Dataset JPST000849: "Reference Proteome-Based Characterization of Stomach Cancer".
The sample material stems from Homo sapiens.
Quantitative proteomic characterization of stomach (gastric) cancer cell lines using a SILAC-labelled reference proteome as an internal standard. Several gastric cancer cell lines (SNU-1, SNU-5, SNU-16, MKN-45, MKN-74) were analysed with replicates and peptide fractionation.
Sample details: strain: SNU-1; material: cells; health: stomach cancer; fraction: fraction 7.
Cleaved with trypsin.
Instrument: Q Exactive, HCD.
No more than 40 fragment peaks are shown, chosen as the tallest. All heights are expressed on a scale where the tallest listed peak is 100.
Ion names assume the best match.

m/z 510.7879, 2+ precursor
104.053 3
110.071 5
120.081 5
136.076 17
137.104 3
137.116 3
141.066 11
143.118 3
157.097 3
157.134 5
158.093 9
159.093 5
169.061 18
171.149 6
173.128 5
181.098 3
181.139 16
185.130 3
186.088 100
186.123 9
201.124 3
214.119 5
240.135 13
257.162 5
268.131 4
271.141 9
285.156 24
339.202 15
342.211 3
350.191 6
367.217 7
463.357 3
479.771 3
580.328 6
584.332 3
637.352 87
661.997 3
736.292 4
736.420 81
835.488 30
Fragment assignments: [(157.097, "int VG"), (158.093, "a2"), (159.093, "imm W"), (169.061, "b2-NH3"), (181.139, "y1"), (186.088, "b2"), (186.123, "int NV-CO"), (214.119, "int NV"), (257.162, "a3"), (268.131, "b3-NH3"), (271.141, "int VGN"), (285.156, "b3"), (350.191, "y2-NH3"), (367.217, "y2"), (580.328, "y4"), (637.352, "y5"), (736.420, "y6"), (835.488, "y7")]
Rank 1: ANVVGNVWR(+6.02)
Est. probability: 99%
Modifications: a heavy SILAC label on R9
Elemental formula: C39[13C]6H71N15O12
Bonds covered: 6 of 8
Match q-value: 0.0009
Protein match: Mannosyl-oligosaccharide glucosidase (MOGS, Q13724)
Location: 789-797
Organism: Homo sapiens
Order not fixed by the main ion series: A1-N2, N6-V7